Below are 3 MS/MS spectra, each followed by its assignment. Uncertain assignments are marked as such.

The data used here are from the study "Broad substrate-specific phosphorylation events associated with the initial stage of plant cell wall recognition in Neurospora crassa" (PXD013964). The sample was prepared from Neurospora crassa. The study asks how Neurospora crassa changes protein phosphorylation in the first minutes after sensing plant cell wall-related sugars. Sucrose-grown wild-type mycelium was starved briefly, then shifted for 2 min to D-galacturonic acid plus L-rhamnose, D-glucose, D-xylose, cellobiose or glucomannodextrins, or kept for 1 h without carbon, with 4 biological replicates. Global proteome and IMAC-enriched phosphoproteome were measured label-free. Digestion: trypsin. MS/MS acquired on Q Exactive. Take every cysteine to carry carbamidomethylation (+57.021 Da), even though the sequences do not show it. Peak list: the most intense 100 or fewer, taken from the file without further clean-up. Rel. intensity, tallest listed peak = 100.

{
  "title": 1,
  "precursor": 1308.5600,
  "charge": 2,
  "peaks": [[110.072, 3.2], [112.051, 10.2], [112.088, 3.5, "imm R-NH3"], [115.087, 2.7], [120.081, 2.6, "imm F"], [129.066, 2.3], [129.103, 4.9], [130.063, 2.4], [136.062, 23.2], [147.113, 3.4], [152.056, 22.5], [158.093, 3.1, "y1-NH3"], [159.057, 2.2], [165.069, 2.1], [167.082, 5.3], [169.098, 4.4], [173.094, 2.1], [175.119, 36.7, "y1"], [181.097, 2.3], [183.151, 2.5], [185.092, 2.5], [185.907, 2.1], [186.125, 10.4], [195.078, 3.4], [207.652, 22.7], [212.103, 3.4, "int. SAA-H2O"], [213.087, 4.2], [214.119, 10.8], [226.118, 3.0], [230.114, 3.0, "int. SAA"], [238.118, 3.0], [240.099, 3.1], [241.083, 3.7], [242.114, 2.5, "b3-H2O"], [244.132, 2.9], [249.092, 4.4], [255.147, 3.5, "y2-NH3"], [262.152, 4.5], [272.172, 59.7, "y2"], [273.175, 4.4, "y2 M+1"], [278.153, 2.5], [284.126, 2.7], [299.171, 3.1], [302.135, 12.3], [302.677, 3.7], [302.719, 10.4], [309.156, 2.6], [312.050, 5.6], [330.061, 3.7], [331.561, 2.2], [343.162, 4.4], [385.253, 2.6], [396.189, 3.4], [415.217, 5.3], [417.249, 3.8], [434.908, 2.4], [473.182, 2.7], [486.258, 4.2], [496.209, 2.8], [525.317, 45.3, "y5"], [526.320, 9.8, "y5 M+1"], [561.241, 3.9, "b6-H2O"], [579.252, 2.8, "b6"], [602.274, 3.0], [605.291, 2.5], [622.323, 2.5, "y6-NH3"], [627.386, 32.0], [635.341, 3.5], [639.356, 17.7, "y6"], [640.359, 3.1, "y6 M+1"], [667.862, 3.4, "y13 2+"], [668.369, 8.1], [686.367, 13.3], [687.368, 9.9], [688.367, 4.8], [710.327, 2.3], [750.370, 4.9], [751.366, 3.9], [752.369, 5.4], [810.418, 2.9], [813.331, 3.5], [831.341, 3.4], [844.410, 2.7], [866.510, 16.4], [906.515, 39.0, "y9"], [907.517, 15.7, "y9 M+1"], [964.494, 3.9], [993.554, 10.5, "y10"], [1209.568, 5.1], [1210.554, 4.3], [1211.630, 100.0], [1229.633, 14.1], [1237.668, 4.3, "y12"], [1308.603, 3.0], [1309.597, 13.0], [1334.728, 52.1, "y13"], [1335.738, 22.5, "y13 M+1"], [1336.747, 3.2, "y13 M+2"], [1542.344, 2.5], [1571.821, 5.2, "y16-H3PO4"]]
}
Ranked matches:
1. TSAATM(+15.99)S(+79.97)SNPGT(+79.97)PPFSPGLNPGVPR: very low
2. TS(+79.97)AATM(+15.99)SSNPGT(+79.97)PPFSPGLNPGVPR: very low
3. T(+79.97)SAATM(+15.99)SSNPGT(+79.97)PPFSPGLNPGVPR: very low
4. TSAATM(+15.99)SS(+79.97)NPGT(+79.97)PPFSPGLNPGVPR: very low
Neutral mass: 2615.105 Da

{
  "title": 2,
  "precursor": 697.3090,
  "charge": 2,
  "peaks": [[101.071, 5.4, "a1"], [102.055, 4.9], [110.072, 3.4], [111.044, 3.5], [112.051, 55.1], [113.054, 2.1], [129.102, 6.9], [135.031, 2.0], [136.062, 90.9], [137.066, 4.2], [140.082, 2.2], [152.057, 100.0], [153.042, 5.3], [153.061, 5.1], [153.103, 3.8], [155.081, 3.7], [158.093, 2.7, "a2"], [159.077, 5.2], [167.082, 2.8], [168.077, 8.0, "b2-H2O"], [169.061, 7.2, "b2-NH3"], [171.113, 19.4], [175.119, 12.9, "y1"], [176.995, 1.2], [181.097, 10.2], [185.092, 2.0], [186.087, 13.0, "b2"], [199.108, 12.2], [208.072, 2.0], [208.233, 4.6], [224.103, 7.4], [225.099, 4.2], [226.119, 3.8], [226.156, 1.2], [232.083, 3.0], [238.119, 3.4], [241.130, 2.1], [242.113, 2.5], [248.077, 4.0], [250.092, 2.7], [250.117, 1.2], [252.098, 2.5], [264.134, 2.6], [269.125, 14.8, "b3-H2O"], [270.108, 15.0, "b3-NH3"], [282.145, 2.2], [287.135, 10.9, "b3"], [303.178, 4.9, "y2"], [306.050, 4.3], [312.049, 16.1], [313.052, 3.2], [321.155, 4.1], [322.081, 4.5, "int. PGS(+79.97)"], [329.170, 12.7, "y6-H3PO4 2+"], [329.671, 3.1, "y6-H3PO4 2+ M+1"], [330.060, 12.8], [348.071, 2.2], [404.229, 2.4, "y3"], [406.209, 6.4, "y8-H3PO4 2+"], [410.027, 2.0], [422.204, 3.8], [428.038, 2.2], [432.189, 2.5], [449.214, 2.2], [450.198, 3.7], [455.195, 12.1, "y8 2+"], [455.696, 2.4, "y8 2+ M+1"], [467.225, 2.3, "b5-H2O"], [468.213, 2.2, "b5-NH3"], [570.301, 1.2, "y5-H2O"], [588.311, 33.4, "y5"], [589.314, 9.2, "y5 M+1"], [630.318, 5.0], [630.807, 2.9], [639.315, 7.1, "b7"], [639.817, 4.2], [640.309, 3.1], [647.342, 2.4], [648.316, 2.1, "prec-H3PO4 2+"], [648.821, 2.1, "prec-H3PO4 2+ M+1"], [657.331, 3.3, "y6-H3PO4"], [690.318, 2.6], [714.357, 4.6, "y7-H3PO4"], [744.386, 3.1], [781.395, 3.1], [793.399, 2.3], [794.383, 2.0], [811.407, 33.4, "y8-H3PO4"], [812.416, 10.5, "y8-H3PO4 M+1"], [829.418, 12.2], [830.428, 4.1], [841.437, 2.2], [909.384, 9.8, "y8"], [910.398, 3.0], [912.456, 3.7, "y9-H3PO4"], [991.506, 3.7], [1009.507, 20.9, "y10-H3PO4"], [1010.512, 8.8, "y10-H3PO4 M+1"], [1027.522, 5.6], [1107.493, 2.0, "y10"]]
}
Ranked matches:
1. QGTPTPGS(+79.97)PSTQR: high
Intensity explained: 36%; Protein's organism: Neurospora crassa; Neutral mass: 1392.603 Da

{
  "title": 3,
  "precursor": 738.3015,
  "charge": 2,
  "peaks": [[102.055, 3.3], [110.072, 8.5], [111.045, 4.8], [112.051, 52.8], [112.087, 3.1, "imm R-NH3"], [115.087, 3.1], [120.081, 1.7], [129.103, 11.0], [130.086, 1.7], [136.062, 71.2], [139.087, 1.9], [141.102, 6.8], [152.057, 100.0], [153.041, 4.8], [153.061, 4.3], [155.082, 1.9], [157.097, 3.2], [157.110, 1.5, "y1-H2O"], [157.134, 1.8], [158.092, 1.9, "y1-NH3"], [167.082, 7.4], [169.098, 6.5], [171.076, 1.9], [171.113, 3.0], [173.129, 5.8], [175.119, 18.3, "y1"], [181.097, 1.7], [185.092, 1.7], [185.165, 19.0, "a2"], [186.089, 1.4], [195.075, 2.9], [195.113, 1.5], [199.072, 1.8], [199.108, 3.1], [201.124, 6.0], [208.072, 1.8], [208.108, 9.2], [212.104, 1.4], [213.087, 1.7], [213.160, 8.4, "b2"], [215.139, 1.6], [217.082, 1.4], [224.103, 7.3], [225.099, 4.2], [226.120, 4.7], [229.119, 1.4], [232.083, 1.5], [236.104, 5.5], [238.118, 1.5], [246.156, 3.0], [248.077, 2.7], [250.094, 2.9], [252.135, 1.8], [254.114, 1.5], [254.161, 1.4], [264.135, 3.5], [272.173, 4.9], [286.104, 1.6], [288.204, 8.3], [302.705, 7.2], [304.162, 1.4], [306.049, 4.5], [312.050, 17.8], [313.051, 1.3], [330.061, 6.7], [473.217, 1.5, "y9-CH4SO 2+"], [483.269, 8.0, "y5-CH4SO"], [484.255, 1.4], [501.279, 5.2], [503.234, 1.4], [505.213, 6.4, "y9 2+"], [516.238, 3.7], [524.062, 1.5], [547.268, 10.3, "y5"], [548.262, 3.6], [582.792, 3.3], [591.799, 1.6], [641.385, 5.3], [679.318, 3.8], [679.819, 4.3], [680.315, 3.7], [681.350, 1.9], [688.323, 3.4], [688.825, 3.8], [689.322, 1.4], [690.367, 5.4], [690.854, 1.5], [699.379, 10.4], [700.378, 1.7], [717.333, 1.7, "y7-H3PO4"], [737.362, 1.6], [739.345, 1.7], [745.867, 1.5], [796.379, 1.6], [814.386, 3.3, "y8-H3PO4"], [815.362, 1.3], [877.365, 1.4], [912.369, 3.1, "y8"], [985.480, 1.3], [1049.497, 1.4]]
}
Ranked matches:
1. VLS(+79.97)SPPTS(+79.97)PGAM(+15.99)R: low
2. VLSS(+79.97)PPTS(+79.97)PGAM(+15.99)R: very low
3. VLSS(+79.97)PPT(+79.97)SPGAM(+15.99)R: very low
4. VLS(+79.97)SPPT(+79.97)SPGAM(+15.99)R: very low
Protein's organism: Neurospora crassa; Neutral mass: 1474.588 Da